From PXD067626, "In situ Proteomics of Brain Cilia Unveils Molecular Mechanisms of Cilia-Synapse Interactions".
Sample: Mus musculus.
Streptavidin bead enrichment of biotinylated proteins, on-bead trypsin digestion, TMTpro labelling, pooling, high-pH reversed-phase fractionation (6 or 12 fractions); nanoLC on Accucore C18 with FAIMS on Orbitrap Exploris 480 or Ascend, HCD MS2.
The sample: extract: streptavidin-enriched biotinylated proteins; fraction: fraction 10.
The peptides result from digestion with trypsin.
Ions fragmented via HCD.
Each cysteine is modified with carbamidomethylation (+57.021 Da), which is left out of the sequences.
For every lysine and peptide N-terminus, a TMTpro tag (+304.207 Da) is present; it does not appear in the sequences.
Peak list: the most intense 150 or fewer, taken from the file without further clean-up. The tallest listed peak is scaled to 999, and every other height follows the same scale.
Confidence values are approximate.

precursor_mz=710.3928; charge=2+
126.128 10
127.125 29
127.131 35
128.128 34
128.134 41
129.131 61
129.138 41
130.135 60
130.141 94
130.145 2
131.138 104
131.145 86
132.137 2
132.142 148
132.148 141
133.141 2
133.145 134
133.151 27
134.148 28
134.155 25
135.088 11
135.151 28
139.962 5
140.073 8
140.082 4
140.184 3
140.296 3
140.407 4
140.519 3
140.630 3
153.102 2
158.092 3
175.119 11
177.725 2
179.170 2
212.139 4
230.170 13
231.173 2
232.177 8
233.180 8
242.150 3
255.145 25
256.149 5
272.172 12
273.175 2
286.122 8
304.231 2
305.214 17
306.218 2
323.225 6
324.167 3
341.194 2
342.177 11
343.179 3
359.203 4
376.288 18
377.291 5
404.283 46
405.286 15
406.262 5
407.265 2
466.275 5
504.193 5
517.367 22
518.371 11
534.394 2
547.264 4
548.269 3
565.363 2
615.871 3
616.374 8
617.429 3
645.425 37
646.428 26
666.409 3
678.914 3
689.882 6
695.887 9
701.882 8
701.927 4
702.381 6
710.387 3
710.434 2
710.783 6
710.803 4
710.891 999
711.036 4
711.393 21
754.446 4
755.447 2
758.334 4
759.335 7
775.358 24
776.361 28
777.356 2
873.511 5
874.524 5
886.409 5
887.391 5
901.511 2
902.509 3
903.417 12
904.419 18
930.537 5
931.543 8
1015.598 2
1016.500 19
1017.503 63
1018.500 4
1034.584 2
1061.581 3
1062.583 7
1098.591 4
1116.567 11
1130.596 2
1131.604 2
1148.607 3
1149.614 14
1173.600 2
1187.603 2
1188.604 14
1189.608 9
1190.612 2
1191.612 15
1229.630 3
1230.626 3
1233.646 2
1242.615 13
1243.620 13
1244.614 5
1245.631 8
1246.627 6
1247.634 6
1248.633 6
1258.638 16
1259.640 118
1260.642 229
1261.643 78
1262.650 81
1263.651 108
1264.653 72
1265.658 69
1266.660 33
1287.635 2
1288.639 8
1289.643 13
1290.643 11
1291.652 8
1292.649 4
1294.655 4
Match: VIQPMGMSPR, 0.99
Chemical formula: C55[13C]7H107N15[15N]2O16S2
Calculated monoisotopic mass: 1418.7699 Da
Error: +0.8 ppm
Intensity explained: 39%
Bonds covered: 8 of 9
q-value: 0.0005
Taxon: Mus musculus
Stretches of unproven order: P4-M5
Matched peaks: 126.128: tag reporter, 127.125: tag reporter, 127.131: tag reporter, 128.128: tag reporter, 128.134: tag reporter, 129.131: tag reporter, 129.138: tag reporter, 130.135: tag reporter, 130.141: tag reporter, 130.145: tag reporter, 131.138: tag reporter, 131.145: tag reporter, 132.137: tag reporter, 132.142: tag reporter, 132.148: tag reporter, 133.141: tag reporter, 133.145: tag reporter, 133.151: tag reporter, 134.148: tag reporter, 134.155: tag reporter, 135.151: tag reporter, 158.092: y(1)-NH3, 175.119: y(1), 255.145: y(2)-NH3, 256.149: y(2)-NH3 isotope, 272.172: y(2), 273.175: y(2) isotope, 286.122: internal PMG, 305.214: whole tag, 306.218: whole tag isotope, 341.194: y(3)-H2O, 342.177: y(3)-NH3, 343.179: y(3)-NH3 isotope, 359.203: y(3), 376.288: a(1), 377.291: a(1) isotope, 404.283: b(1), 405.286: b(1) isotope, 504.193: internal PMGMS, 517.367: b(2), 518.371: b(2) isotope, 547.264: y(5), 548.269: y(5) isotope, 617.429: a(3), 645.425: b(3), 646.428: b(3) isotope, 701.882: precursor-NH3++, 702.381: precursor-NH3++ isotope, 710.387: precursor++, 758.334: y(7)-NH3, 775.358: y(7), 873.511: b(5), 903.417: y(8), 930.537: b(6), 1016.500: y(9), 1061.581: b(7), 1130.596: b(8)-H2O, 1131.604: b(8)-H2O isotope, 1148.607: b(8)